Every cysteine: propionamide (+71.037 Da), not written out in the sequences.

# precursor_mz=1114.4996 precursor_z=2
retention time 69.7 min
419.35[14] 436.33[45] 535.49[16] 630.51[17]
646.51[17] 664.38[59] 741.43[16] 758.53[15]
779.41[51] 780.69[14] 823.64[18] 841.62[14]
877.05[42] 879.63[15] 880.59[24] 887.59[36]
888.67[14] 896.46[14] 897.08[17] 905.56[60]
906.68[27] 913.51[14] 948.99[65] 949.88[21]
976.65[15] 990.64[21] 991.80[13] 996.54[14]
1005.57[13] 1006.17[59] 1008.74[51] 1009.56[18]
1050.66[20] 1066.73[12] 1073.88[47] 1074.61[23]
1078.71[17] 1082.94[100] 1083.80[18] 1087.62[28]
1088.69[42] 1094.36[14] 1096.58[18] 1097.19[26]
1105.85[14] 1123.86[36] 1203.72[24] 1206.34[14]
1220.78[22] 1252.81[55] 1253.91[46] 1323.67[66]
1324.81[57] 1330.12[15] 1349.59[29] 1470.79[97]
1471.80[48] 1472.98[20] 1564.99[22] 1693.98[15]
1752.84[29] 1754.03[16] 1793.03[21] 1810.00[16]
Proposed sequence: AM[Oxidation]LSGPGQFAEN[Deamidated]ETNEVNFR - 50% or AM[Oxidation]LSGPGQFAENETN[Deamidated]EVNFR - 45%
Neutral mass: 2226.985 Da
Matched peaks under the best match: y3 = 436.33; y4 = 535.49; y5 = 664.38; y7 = 879.63; y8 = 1008.74; y9 = 1123.86; y10 = 1252.81; y11 = 1323.67; y12 = 1470.79; y15 = 1752.84; y15++ = 877.05; y16 = 1810.00; y17++ = 948.99; y18++ = 1005.57; b4 = 419.35; b7 = 630.51; b8 = 758.53; b9 = 905.56; b10 = 976.65; b12 = 1220.78; b13 = 1349.59; b15 = 1564.99; b16 = 1693.98; y5-H2O = 646.51; y8-H2O = 990.64; b8-NH3 = 741.43; b9-H2O = 887.59; b11-H2O = 1087.62; b12-NH3 = 1203.72; b17 or y16-NH3 = 1793.03; b9-H2O M+1 = 888.67; b9 M+1 = 906.68; y8-H2O M+1 = 991.80; y8 M+1 = 1009.56; y10 M+1 = 1253.91; y11 M+1 = 1324.81; y12 M+1 = 1471.80; y15 M+1 = 1754.03

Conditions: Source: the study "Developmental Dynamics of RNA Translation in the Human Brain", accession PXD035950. The sample analysed here came from Homo sapiens. Sample details: material: neurons. The digest was prepared with trypsin. Instrument: LTQ Orbitrap Velos, CID. MS2 resolution: low (0.5 m/z tolerance).